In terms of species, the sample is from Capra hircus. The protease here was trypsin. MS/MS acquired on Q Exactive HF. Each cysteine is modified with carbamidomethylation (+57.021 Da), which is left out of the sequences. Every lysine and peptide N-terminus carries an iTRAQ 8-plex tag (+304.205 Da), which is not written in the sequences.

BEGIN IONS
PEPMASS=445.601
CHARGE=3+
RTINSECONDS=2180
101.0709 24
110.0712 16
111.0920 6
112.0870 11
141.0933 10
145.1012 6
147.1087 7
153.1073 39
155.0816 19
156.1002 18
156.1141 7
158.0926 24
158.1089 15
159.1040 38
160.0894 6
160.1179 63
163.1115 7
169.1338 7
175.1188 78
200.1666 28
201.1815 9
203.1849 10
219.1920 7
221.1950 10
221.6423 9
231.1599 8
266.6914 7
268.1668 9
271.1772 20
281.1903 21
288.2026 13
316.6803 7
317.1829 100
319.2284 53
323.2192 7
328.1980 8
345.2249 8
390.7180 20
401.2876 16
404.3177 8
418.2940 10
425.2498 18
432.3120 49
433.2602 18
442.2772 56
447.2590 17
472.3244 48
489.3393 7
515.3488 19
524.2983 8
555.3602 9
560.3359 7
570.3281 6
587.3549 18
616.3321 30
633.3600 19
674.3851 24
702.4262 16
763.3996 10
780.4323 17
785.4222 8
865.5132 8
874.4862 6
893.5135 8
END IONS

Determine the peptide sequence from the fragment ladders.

The precursor ion (m/z 445.601, charge 3+) has a neutral mass of 1333.781 Da.

Starting from water plus a proton (19.018), the y series reads from the C-terminus:
y1 175.1188: +156.1010 = R
y2 288.2026: +113.0838 = L/I
y3 345.2249: +57.0223 = G
y4 442.2772: +97.0523 = P
y5 555.3602: +113.0830 = L/I
y6 702.4262: +147.0660 = F
y8 874.4862: +172.0600 = tentatively D + G, order unknown
What is left from the last y ion to MH+: 460.30 = R with the terminal +304.21

Stepping through the b ions from the N-terminus, beginning from a proton (1.007):
b? 633.3600: +632.3527 = an unread stretch
b? 780.4323: +147.0723 = F
b? 893.5135: +113.0812 = L/I

The steps fix R[gap 172.0600]FLPGLR, where a mass stands for residues that they leave open. Any L could be I.

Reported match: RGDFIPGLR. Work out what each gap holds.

172.0600 = GD (calculated 172.048)
Calculated mass 1333.777 Da; observed 1333.781 Da.

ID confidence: firm, 99%
Peak assignments: 112.0870 [R-NH3 immonium] | 155.0816 [int PG] | 158.0926 [y1-NH3] | 175.1188 [y1] | 221.6423 [y4++] | 231.1599 [b1++] | 268.1668 [int IPG] | 271.1772 [y2-NH3] | 288.2026 [y2] | 317.1829 [b3++] | 328.1980 [y3-NH3] | 345.2249 [y3] | 390.7180 [b4++] | 425.2498 [y4-NH3] | 442.2772 [y4] | 447.2590 [b5++] | 524.2983 [b7++] | 555.3602 [y5] | 616.3321 [b3-NH3] | 633.3600 [b3] | 702.4262 [y6] | 763.3996 [b4-NH3] | 780.4323 [b4] | 865.5132 [a5] | 874.4862 [y8] | 893.5135 [b5]